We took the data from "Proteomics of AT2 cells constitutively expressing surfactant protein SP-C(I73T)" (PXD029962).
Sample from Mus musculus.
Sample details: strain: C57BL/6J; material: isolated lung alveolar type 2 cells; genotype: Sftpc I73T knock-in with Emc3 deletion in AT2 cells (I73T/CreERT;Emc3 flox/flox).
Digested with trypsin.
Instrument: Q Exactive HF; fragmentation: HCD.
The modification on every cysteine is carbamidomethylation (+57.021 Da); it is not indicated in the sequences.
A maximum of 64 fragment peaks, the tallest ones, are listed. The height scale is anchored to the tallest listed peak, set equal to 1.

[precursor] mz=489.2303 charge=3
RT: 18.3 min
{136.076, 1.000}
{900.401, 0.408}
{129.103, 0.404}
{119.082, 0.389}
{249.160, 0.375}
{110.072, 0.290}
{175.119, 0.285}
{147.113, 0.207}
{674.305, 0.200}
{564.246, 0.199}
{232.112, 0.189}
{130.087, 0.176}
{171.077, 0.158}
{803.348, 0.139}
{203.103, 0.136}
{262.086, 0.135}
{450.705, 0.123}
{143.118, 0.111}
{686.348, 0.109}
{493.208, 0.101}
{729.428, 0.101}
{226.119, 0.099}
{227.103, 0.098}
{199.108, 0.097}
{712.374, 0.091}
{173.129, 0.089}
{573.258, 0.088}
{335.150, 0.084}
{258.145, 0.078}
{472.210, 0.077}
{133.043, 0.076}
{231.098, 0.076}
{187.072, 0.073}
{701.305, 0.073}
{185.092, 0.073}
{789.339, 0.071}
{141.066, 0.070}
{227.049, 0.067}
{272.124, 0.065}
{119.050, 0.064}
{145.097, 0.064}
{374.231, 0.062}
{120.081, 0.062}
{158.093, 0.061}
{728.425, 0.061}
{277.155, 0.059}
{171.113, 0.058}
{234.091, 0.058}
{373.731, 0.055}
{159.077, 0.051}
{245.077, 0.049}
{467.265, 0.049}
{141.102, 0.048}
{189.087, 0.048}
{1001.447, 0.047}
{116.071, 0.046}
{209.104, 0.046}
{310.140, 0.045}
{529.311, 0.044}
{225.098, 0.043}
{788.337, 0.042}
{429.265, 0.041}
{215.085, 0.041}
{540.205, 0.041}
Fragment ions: 175.119: y1; 335.150: y2; 472.210: y3; 573.258: y4; 674.305: y5; 803.348: y6; 900.401: y7; 450.705: y7++; 1001.447: y8; 277.155: b2; 158.093: y1-NH3; 249.160: a2; 171.077: internal ST-H2O; 171.113: internal TP-CO; 185.092: internal TT-H2O; 189.087: internal ST; 199.108: internal TP; 203.103: internal TT; 227.103: internal PE; 231.098: internal ET; 110.072: imm(H); 133.043: imm(C(cam)); 136.076: imm(Y)
Candidate peptides:
#1 YLSTTPETTHCR | 99%
Matched intensity: 51% | Backbone bonds with an ion: 9 of 11 | Protein: Zinc finger and BTB domain-containing protein 20 (Zbtb20, Q8K0L9) | Position in protein: 301-312 | Protein's organism: Mus musculus
Further peaks fit a co-eluting peptide: TCVADESHAGCEK (3+), giving 147.113: y1; 262.086: b2; 493.208: y4; 564.246: y5; 701.305: y6; 788.337: y7